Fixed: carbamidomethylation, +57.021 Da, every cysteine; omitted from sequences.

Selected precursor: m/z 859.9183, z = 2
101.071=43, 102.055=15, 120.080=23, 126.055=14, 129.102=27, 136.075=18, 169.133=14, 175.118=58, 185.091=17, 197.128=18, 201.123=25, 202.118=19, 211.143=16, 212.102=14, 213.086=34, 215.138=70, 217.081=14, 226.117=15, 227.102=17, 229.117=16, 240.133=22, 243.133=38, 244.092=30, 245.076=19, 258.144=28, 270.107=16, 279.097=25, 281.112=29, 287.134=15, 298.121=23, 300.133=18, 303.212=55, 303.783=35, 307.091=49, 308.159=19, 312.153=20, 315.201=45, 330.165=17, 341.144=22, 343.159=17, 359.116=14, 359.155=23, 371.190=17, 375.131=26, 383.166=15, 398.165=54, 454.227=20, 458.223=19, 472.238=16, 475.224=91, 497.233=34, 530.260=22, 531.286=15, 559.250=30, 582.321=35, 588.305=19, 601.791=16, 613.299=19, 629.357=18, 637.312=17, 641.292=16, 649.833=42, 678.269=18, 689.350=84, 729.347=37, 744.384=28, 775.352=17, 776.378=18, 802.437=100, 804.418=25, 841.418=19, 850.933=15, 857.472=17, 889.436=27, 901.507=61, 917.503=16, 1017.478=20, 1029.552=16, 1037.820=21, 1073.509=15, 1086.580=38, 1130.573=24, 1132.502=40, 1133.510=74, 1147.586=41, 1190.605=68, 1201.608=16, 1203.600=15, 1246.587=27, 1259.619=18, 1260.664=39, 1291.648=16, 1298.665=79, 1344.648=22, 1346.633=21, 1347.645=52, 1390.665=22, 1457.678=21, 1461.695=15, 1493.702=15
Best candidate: ASVAMECLLDSNLPAK, highly likely
PTMs: only the fixed ones | Theoretical neutral mass: 1717.8379 Da | Precursor mass error: -9.2 ppm | Cleavages seen: 8 of 15 | Observed mass: 1717.822 Da | Cleavage: one end was not made by the enzyme | Order not shown by the fragments: A1-V3, C7-L8, S11-L13, P14-K16
Peak identities: immonium E (102.055), y1-H2O (129.102), y2-NH3 (201.123), b3-H2O (240.133), b3 (258.144), y3 (315.201), y6 (629.357), y7 (744.384), y8 (857.472), y10 (1130.573), y11 (1259.619), y12 (1390.665), y13 (1461.695)

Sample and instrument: Taxonomy: Actinia fragacea. Recorded for this sample: extract: SDT buffer protein extract, trypsin digest. Protease for the digest: trypsin. MS instrument: Q Exactive HF | fragmentation: HCD.